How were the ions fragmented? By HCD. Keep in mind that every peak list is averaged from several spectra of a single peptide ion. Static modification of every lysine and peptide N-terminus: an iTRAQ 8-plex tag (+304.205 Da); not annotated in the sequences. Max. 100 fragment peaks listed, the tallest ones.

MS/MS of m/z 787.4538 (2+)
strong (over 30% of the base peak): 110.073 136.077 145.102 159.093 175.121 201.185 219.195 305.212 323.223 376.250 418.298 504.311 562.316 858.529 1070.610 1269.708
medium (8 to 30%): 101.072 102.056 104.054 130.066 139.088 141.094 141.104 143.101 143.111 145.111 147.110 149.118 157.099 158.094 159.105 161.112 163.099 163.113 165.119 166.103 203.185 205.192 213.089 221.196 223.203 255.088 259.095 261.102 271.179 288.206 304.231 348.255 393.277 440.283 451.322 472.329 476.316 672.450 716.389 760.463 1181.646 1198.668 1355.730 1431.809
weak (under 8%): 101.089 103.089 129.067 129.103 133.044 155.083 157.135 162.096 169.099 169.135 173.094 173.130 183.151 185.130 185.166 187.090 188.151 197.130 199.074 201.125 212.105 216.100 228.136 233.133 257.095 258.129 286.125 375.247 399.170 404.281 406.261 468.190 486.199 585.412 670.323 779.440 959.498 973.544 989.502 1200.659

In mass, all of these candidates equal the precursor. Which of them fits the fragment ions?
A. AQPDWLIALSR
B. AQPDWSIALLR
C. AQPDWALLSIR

B, that is, AQPDWSIALLR. Matched b and y ions by option: 10 for A, 13 for B and 11 for C.

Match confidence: firm, 99%
Assignments:
ion	m/z
b(1)	376.250
y(1)	175.121
y(9)	1070.610
b(9)-NH3	1269.708
y(7)	858.529
imm W	159.093
b(2)	504.311
intact tag	305.212
y(10)	1198.668
a(2)	476.316
imm Q	101.072
b(4)	716.389
y(1)-NH3	158.094
y(10)-NH3	1181.646
y(2)-NH3	271.179
a(1)	348.255
y(2)	288.206
y(6)	672.450
y(4)	472.329
y(8)	973.544
b(6)	989.502
int PDW	399.170
int PDWSIA	670.323
y(5)	585.412
int PDWS	486.199